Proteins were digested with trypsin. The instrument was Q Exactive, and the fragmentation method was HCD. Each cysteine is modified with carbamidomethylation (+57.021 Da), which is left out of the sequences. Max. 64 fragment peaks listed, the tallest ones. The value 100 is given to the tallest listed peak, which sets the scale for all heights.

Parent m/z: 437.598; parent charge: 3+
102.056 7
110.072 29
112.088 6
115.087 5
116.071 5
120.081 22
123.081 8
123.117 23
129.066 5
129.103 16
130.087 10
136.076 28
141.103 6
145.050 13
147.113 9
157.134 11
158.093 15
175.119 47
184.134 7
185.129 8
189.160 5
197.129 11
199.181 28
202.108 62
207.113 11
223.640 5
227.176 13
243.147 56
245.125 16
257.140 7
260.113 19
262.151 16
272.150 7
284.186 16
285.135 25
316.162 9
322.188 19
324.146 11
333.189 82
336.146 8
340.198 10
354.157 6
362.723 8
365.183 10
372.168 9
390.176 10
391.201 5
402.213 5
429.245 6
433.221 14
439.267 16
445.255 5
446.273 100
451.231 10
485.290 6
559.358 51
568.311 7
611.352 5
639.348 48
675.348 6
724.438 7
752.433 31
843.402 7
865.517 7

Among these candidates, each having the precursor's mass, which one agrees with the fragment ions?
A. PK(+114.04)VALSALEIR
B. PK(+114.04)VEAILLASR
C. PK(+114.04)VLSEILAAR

B
Matched b and y ions stand at 3 for A, 12 for B and 3 for C.

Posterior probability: 99%
Fragment assignments:
102.056	Imm-E
112.088	Imm-R-NH3
157.134	internal AI-CO
158.093	y1-NH3
175.119	y1
185.129	internal AI
199.181	internal IL-CO
223.640	y4²⁺
227.176	internal IL
245.125	y2-NH3
262.151	y2
316.162	y3-NH3
322.188	b2-H2O
333.189	y3
340.198	b2
429.245	y4-NH3
439.267	b3
446.273	y4
559.358	y5
568.311	b4
611.352	a5
639.348	b5
724.438	a6
752.433	b6
865.517	b7